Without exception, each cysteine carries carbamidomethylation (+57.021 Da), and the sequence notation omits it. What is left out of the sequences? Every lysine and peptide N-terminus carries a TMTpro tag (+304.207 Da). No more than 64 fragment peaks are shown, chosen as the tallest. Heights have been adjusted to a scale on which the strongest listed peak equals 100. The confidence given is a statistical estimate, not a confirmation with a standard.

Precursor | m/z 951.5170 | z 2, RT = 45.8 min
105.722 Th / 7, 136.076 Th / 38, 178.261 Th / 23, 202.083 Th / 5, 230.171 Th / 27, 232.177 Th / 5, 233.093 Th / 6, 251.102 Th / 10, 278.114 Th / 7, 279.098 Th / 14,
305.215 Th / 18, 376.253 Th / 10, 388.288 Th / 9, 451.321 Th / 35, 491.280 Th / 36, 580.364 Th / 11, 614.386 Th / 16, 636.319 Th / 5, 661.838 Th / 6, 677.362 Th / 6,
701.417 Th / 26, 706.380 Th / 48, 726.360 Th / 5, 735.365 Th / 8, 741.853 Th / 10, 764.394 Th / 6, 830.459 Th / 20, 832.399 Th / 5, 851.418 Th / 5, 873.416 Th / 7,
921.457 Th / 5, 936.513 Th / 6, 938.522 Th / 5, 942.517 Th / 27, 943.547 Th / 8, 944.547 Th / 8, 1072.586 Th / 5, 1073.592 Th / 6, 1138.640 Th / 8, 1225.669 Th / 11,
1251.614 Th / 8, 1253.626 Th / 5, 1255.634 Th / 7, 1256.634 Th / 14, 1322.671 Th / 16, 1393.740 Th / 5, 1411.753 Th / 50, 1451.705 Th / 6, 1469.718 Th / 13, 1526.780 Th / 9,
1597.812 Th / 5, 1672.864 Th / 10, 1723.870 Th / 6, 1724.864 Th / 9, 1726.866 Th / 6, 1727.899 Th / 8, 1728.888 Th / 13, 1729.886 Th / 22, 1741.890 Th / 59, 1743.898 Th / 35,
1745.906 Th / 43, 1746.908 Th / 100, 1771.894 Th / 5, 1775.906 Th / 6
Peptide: ADWSSLSRDEK
Certainty: 99%
Modifications: only the fixed ones; Formula: C70[13C]14H134N18[15N]4O27; Monoisotopic mass: 1901.0140 Da; Matched intensity: 33%; Cleavages seen: 8 of 10; Observed mass: 1901.019 Da; Residues the ladder does not order: S7-D9
Interpreted peaks: 305.22 -> whole tag, 376.25 -> b1, 451.32 -> y1, 491.28 -> b2, 580.36 -> y2, 661.84 -> b9++, 677.36 -> b3, 706.38 -> y9++, 726.36 -> b10++, 764.39 -> b4, 851.42 -> b5, 938.52 -> y5, 942.52 -> prec-H2O++, 1138.64 -> y7, 1225.67 -> y8, 1322.67 -> b9, 1393.74 -> y9-H2O, 1411.75 -> y9, 1451.71 -> b10, 1526.78 -> y10

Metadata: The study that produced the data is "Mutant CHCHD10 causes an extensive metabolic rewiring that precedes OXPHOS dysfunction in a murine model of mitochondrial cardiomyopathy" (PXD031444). Origin (species): Mus musculus. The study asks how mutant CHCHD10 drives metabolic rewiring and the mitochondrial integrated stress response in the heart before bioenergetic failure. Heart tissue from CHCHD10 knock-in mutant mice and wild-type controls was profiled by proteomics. Sample details: material: heart. Digestion: trypsin. Instrument: Orbitrap Fusion Lumos (fragmentation by HCD).